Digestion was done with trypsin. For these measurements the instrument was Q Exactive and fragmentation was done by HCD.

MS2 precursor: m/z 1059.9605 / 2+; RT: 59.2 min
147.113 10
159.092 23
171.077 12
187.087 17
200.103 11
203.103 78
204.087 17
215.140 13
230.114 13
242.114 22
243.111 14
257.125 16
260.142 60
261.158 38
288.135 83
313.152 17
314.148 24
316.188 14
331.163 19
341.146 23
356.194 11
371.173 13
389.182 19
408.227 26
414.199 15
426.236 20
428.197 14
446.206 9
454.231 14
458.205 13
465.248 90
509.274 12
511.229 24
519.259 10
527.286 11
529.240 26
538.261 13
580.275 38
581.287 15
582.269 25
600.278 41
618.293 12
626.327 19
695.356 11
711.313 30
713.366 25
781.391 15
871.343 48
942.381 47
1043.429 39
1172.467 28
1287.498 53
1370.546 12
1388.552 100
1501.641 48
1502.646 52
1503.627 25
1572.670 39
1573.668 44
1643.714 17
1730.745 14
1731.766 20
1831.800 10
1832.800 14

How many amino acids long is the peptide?
Its length is 20 residues.

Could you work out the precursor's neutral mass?
2117.906 Da. Working: subtract the proton mass 1.00728 from the m/z, then multiply by 2.

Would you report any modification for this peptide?
Yes, the following: carbamidomethylation on C13.

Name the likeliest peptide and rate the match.
1. TWTSAALTDETAC(cam)MDGFGGK: 99%

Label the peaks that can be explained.
147.113: y1, 159.092: W immonium, 215.140: LT internal, 230.114: SAA internal, 260.142: a2, 261.158: y3, 288.135: b2, 331.163: TSAA internal, 371.173: b3-H2O, 389.182: b3, 408.227: y4, 446.206: WTSA internal, 458.205: b4-H2O, 465.248: y5, 529.240: b5-H2O, 580.275: y6, 600.278: b6-H2O, 618.293: b6, 711.313: y7, 713.366: b7-H2O, 871.343: y8, 942.381: y9, 1043.429: y10, 1172.467: y11, 1287.498: y12, 1370.546: y13-H2O, 1388.552: y13, 1501.641: y14, 1502.646: y14 M+1, 1572.670: y15, 1573.668: y15 M+1, 1643.714: y16, 1730.745: y17, 1831.800: y18, 1832.800: y18 M+1